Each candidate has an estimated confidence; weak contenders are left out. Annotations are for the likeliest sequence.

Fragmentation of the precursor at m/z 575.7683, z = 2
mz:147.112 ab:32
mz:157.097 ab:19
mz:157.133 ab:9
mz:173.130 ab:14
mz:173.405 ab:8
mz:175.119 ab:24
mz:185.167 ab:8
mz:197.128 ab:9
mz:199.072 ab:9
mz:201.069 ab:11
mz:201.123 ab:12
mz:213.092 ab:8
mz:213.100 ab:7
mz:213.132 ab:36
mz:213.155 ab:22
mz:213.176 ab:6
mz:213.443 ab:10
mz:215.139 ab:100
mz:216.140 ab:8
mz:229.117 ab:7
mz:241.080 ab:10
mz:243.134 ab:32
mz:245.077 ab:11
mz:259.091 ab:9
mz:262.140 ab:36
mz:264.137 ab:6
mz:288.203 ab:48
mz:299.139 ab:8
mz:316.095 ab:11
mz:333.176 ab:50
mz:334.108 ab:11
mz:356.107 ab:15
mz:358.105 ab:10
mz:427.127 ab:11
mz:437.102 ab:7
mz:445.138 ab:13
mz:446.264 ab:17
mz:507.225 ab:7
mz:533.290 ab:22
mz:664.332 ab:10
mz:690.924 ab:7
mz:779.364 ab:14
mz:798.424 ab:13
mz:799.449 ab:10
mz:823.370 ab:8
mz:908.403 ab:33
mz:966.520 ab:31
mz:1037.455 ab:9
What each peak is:
ion	m/z
y1 +K	147.112
y2 +D	262.140
y3 +A	333.176
y4 +L	446.264
y5 +S	533.290
y6 +M	664.332
y7 +D	779.364
y8 +E	908.403
y9 +E	1037.455
b2 +LE	243.134
a2	215.139
internal SL-CO	173.130
internal SL	201.123
internal EE-H2O	241.080
internal ED	245.077
internal EE	259.091
internal DMS-H2O	316.095
internal DMS	334.108
a2 13C	216.140
Peptide candidates:
1) LEEDMSLADK [firm]
Modified residues: none; Precursor error: -0.3 ppm; Intensity explained: 53%; Cleavages seen: 9 of 9; Organism: Homo sapiens; Residues the ladder does not order: none

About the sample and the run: organism=Homo sapiens. Sample details: material: cells; extract: streptavidin pull-down of biotinylated proteins. Digestion protease: trypsin. Measurements were performed with Q Exactive HF as the instrument. Multiply charged fragments may be listed at their singly charged m/z, since the data were charge-deconvoluted.